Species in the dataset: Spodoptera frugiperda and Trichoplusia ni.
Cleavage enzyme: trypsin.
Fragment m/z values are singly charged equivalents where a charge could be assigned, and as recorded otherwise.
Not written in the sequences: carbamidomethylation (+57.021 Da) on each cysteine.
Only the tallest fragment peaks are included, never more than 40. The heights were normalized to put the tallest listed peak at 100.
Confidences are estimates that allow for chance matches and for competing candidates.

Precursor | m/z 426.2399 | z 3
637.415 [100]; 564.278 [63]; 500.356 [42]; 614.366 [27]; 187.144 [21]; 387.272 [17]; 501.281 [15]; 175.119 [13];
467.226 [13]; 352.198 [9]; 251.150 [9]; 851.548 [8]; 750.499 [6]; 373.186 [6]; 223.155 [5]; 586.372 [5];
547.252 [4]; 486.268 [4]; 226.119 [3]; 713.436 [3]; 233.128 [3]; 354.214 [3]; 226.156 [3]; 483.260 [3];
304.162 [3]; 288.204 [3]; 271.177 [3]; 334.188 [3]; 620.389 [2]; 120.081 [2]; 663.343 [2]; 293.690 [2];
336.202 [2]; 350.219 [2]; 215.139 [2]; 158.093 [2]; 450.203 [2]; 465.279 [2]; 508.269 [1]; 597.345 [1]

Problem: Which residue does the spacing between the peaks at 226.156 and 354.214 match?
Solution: Measured gap 128.058 versus residue mass 128.059: a match to glutamine (Q).

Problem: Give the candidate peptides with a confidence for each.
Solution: KPQFIVPYER (near certain)

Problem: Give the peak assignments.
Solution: 120.081: imm(F); 158.093: y1-NH3; 175.119: y1; 226.156: b2; 304.162: y2; 336.202: b3-H2O; 354.214: b3; 373.186: internal PQF; 450.203: y3-NH3; 467.226: y3; 486.268: internal PQFI; 501.281: b4; 547.252: y4-NH3; 564.278: y4; 586.372: a5; 597.345: b5-NH3; 614.366: b5; 663.343: y5; 713.436: b6

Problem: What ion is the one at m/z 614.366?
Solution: m/z 614.366, ion b5, the first 5 residues (KPQFI), charge 1+.

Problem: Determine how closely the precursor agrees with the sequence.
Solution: The computed m/z is 426.2398; the error is therefore +0.2 ppm.